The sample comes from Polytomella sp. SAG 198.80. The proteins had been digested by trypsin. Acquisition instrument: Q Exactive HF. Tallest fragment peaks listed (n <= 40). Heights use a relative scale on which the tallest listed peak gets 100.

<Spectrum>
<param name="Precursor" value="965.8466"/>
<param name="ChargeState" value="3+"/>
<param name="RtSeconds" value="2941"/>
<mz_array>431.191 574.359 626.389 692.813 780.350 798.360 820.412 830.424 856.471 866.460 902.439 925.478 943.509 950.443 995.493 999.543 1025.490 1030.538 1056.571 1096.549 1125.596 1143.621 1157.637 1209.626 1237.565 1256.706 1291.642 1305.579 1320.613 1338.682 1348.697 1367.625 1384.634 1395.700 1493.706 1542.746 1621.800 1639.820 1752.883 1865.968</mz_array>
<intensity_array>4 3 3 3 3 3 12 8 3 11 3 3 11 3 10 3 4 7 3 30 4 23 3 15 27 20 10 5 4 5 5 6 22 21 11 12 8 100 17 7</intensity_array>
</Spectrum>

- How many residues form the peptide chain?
  The peptide is 26 residues long.

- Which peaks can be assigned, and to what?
  y5: 574.359
y7 +YE: 866.460
y8 +E: 995.493
y9 +T: 1096.549
y10 +I: 1209.626
y11 +E: 1338.682
y12 +G: 1395.700
y13 +F: 1542.746
y14 +P: 1639.820
y14(2+): 820.412
y15 +I: 1752.883
y16 +I: 1865.968
y23(2+): 1291.642
b9: 902.439
b10 +K: 1030.538
b11 +I: 1143.621
b12 +I: 1256.706
y14-18: 1621.800
b11-18: 1125.596
internal PFGE: 431.191

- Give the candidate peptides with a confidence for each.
  VTLSTEGVDKIIPFGEITEYEKEGLK - confident, 99%